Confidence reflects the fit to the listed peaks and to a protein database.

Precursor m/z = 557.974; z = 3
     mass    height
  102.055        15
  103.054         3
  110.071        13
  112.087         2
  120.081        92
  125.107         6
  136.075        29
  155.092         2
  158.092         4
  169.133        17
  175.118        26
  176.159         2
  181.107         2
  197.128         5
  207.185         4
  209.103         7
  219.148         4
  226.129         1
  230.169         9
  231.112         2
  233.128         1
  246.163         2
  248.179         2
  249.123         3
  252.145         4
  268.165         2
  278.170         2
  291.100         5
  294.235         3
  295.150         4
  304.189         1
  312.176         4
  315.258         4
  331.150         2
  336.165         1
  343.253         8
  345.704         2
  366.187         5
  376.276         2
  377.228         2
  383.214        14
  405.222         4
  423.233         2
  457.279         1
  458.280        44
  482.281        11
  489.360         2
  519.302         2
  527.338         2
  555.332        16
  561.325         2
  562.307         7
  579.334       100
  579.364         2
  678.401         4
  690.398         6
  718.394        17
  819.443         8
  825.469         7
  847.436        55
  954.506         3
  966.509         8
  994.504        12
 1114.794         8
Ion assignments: 175.118 -> y(1), 312.176 -> y(2), 383.214 -> y(3), 482.281 -> y(4), 579.334 -> y(5), 678.401 -> y(6), 825.469 -> y(7), 954.506 -> y(8), 343.253 -> b(1), 458.280 -> b(2), 555.332 -> b(3), 718.394 -> b(4), 847.436 -> b(5), 994.504 -> b(6), 158.092 -> y(1)-NH3, 295.150 -> y(2)-NH3, 366.187 -> y(3)-NH3, 562.307 -> y(5)-NH3, 315.258 -> a(1), 527.338 -> a(3), 690.398 -> a(4), 819.443 -> a(5), 966.509 -> a(6), 169.133 -> int. VP-CO, 181.107 -> int. AH-CO, 197.128 -> int. VP, 209.103 -> int. AH, 268.165 -> int. PVA, 405.222 -> int. PVAH, 102.055 -> E immonium, 110.071 -> H immonium, 112.087 -> R-NH3 immonium, 120.081 -> F immonium, 136.075 -> Y immonium, 230.169 -> whole tag
Putative IDs:
- (+229.16)-LDPYEFVPVAHR (prob. 0.99)
PTMs: a TMT 6/10/11-plex tag on the N-terminus
Calculated mass: 1670.8983 Da
Bond coverage: 11 of 11
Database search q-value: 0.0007
Precursor neutral mass: 1670.900 Da
Residues whose order the peaks leave open: none

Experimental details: The sample originates from Nematostella vectensis. The sample: material: decellularized mesoglea (extracellular matrix). Enzyme used for proteolysis: trypsin. The instrument used was Q Exactive.